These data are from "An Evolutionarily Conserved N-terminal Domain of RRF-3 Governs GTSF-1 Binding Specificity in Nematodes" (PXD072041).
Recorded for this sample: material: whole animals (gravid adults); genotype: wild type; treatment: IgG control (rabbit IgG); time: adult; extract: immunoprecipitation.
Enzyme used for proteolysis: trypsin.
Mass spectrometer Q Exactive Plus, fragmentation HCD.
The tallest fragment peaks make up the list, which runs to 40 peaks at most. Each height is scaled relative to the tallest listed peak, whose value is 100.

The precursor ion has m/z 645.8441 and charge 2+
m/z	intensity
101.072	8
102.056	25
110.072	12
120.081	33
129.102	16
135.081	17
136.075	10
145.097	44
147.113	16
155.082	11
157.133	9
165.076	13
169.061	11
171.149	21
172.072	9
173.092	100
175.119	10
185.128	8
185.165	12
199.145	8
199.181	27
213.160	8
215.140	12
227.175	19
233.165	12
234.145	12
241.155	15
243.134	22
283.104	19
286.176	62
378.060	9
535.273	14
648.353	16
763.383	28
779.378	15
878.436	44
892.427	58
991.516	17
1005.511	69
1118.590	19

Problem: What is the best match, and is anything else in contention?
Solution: TAILEDLSDVSK - very strong, 99%

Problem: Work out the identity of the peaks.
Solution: 147.113 (y1), 234.145 (y2), 535.273 (y5), 648.353 (y6), 763.383 (y7), 892.427 (y8), 1005.511 (y9), 1118.590 (y10), 173.092 (b2), 286.176 (b3), 129.102 (y1-H2O), 155.082 (b2-H2O), 145.097 (a2), 157.133 (internal-AI-CO), 185.128 (internal-AI), 199.181 (internal-IL-CO), 215.140 (internal-LE-CO), 227.175 (internal-IL), 243.134 (internal-LE), 102.056 (Imm-E)

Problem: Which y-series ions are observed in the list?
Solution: y1, y2, y5, y6, y7, y8, y9 and y10.

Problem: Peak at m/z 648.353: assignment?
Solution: The peak at m/z 648.353 belongs to y6, i.e. the last 6 residues (LSDVSK), charge 1+.

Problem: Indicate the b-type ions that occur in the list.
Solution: b2 and b3.